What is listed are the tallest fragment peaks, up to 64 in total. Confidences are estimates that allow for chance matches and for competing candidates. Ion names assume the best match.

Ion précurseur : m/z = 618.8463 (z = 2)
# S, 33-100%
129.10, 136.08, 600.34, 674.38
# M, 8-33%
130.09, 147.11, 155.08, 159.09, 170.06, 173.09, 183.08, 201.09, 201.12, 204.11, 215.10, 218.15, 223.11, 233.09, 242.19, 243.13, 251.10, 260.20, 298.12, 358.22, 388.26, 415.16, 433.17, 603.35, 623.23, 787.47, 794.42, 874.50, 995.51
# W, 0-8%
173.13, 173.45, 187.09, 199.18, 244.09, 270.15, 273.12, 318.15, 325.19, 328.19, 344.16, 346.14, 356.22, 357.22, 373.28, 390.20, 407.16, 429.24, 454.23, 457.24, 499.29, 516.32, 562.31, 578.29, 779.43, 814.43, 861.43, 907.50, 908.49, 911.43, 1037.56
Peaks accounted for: y1 +K at 147.11; y2 +L at 260.20; y3 +L at 373.28; y6 +YNE at 779.43; y8 +SE at 995.51; y9 2+ +K at 562.31; b2 +LK at 242.19; y1-H2O at 129.10; y1-NH3 at 130.09; internal ELL at 356.22; internal EYN at 407.16; imm Y at 136.08
Top candidate: LKSEYNELLK, near certain, 99%
Mods: none
Error: +1.5 ppm
Cleavages seen: 6 of 9
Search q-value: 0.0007
Protein match: TolC family protein (HMPREF0397_1344, D5RDQ9)
Species: Fusobacterium nucleatum
Order taken from the database: S3-E4, Y5-E7
Probable second peptide in the scan: EAYSIASQGLAK, 2+, precursor 619.33. Ions: b2 at 201.09; y2 at 218.15; y4 at 388.26; y5 at 516.32; y6 at 603.35; y7 at 674.38; y8 at 787.47; y9 at 874.50; y10 at 1037.56

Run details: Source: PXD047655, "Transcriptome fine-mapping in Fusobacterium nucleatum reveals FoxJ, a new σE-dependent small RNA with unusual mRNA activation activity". Organism(s): Fusobacterium nucleatum subsp. nucleatum ATCC 23726. Gel band excision with in-gel trypsin digestion, or reduction/alkylation, acetone precipitation, Lys-C/trypsin digestion of total protein; nanoLC-MS/MS on Orbitrap Fusion ETD with EASY-nLC 1000; MaxQuant label-free quantification. Sample details: strain: ATCC 23726; material: cells; genome: NZ_CP028109.1. Digestion protease: trypsin. The peptide ions were fragmented by HCD; the mass spectrometer was Orbitrap Fusion.